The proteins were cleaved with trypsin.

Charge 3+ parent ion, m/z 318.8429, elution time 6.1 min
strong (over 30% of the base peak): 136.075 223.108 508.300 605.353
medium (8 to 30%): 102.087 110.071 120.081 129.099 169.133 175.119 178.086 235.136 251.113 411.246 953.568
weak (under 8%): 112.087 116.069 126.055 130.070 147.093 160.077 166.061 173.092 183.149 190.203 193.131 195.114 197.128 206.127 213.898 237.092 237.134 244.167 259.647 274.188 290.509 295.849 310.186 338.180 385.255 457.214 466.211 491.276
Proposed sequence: SYVPPHVR (high)
Modifications: none
Intensity explained: 72%
Backbone bonds with an ion: 5 of 7
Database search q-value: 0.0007
Measured neutral mass: 953.507 Da
Order not shown by the fragments: S1-V3
Ions assigned: y1 = 175.119, y2 = 274.188, y3 = 411.246, y3(2+) = 206.127, y4 = 508.300, y5 = 605.353, y4-NH3 = 491.276, a2 = 223.108, int. VP-CO = 169.133, int. PP = 195.114, int. VP = 197.128, int. HV = 237.134, Imm-H = 110.071, Imm-R-NH3 = 112.087, Imm-Y = 136.075